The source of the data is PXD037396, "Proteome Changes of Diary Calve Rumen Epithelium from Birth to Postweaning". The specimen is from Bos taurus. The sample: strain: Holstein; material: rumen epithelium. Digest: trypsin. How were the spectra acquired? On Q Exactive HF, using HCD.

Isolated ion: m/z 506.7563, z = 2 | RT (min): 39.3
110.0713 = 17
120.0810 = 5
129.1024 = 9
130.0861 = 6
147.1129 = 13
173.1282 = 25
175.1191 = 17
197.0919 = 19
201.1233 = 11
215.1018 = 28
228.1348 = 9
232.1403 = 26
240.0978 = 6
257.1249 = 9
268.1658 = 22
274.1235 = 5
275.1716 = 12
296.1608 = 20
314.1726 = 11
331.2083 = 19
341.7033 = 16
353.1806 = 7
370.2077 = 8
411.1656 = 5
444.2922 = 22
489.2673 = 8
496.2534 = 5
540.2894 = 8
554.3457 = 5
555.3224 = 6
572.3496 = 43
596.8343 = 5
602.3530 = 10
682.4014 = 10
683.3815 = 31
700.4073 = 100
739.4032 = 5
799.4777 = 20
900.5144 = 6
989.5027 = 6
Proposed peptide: GSEHLVDGAK
Posterior probability: 99%
Also possible: none
Modified residues: none
Elemental formula: C42H69N13O16
Theoretical neutral mass: 1011.4985 Da
Error: -0.5 ppm
Bond coverage: 5 of 9
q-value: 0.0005
Termini: one end was not made by the enzyme
Order not fixed by the main ion series: G1-E3, V6-D7, G8-A9
Fragment annotation: 110.0713 immonium H | 129.1024 y1-H2O | 130.0861 y1-NH3 | 147.1129 y1 | 201.1233 y2-NH3 | 275.1716 y3 | 370.2077 y7^2+ | 411.1656 b4 | 489.2673 y5 | 602.3530 y6 | 739.4032 y7